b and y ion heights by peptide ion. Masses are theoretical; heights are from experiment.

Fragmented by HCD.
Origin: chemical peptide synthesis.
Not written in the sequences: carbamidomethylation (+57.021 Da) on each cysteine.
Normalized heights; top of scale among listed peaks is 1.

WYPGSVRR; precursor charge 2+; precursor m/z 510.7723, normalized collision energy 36
175.119|0.284 = y1
287.675|0.006 = y5++
331.220|0.011 = y2
336.201|1.000 = y6++
350.150|0.030 = b2
417.733|0.198 = y7++
517.320|0.012 = y4
574.342|0.077 = y5
671.395|0.520 = y6
834.458|0.036 = y7

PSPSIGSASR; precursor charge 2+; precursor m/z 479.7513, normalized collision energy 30
175.119|0.046 = y1
185.092|0.365 = b2
262.151|0.012 = y2
333.188|0.015 = y3
369.177|0.025 = b4
387.709|1.000 = y8++
420.220|0.042 = y4
431.225|0.134 = y9++
477.242|0.312 = y5
539.282|0.011 = b6
590.326|0.168 = y6
677.358|0.191 = y7
697.352|0.012 = b8
774.410|0.543 = y8
861.442|0.163 = y9

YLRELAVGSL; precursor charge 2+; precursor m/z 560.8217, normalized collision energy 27
132.102|0.302 = y1
219.134|0.336 = y2
276.155|0.211 = y3
277.155|0.023 = b2
373.713|0.023 = b6++
375.224|0.088 = y4
423.248|0.028 = b7++
433.256|0.030 = b3
446.261|0.035 = y5
451.758|0.036 = b8++
495.274|0.057 = b9++
562.298|0.020 = b4
675.382|0.112 = b5
746.420|0.534 = b6
844.489|0.073 = y8
845.488|1.000 = b7
902.509|0.515 = b8
957.573|0.011 = y9
989.541|0.323 = b9

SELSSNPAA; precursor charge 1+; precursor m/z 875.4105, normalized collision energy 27
217.082|0.124 = b2
258.145|1.000 = y3
330.166|0.300 = b3
372.188|0.456 = y4
417.198|0.303 = b4
546.252|0.081 = y6
618.273|0.297 = b6
659.336|0.102 = y7
715.326|0.234 = b7
786.363|0.272 = b8

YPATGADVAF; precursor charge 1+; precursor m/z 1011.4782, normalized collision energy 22
261.123|0.031 = b2
332.160|0.022 = b3
433.208|0.101 = b4
490.230|0.058 = b5
561.267|0.177 = b6
579.277|0.021 = y6
676.294|0.409 = b7
680.325|0.164 = y7
751.362|0.067 = y8
775.362|1.000 = b8
846.399|0.842 = b9
848.415|0.122 = y9

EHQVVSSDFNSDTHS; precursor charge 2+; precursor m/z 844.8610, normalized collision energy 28
243.109|0.230 = y2
267.109|1.000 = b2
344.156|0.220 = y3
395.167|0.879 = b3
459.183|0.068 = y4
494.236|0.568 = b4
546.215|0.094 = y5
593.304|0.394 = b5
660.258|0.113 = y6
680.336|0.067 = b6
711.810|0.017 = y13++
780.340|0.207 = y14++
792.340|0.094 = b14++
807.327|0.203 = y7
882.395|0.053 = b8
922.354|0.102 = y8
1009.386|0.231 = y9
1029.464|0.025 = b9
1096.418|0.842 = y10
1143.506|0.021 = b10
1195.486|0.695 = y11
1294.555|0.425 = y12
1345.566|0.053 = b12
1422.613|0.234 = y13
1446.613|0.042 = b13

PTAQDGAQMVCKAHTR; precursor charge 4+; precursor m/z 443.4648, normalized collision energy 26
175.119|0.042 = y1
199.108|0.056 = b2
270.145|0.026 = b3
276.167|0.048 = y2
291.157|0.018 = y7+++
306.682|0.028 = y5++
334.837|0.062 = y8+++
377.523|0.108 = y9+++
386.698|0.296 = y6++
398.203|0.158 = b4
401.202|0.066 = y10+++
413.226|0.070 = y3
420.210|0.047 = y11+++
436.232|0.538 = y7++
458.552|0.015 = y12+++
484.263|0.102 = y4
501.238|0.033 = y13+++
501.752|1.000 = y8++
513.230|0.162 = b5
524.917|0.027 = y14+++
558.600|0.039 = y15+++
565.781|0.502 = y9++
570.252|0.354 = b6
601.300|0.143 = y10++
612.358|0.076 = y5
629.811|0.073 = y11++
641.289|0.149 = b7
687.324|0.109 = y12++
751.354|0.044 = y13++
769.348|0.061 = b8
772.388|0.079 = y6
871.457|0.031 = y7

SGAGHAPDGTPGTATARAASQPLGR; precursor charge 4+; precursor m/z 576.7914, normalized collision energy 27
145.061|0.014 = b2
216.098|0.015 = b3
347.151|0.015 = b8++
375.662|0.013 = b9++
410.178|0.018 = b5
426.186|0.075 = b10++
442.277|0.055 = y4
474.712|0.019 = b11++
478.275|0.014 = y9++
481.215|0.079 = b6
485.267|1.000 = y15+++
503.223|0.010 = b12++
513.794|0.035 = y10++
518.950|0.027 = y16+++
553.747|0.021 = b13++
564.318|0.085 = y11++
576.299|0.465 = y18+++
599.836|0.134 = y12++
650.360|0.140 = y13++
678.871|0.256 = y14++
697.023|0.017 = y22+++
727.397|0.772 = y15++
728.405|0.208 = y7
750.317|0.080 = b9
851.364|0.327 = b10
912.472|0.017 = y19++

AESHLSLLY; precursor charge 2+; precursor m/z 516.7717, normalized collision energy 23
182.081|0.871 = y1
201.087|0.020 = b2
295.165|0.158 = y2
369.693|0.028 = b7++
408.249|0.005 = y3
425.178|0.012 = b4
426.235|0.085 = b8++
495.281|0.005 = y4
538.262|0.041 = b5
625.294|0.048 = b6
738.378|0.492 = b7
832.456|0.031 = y7
851.462|1.000 = b8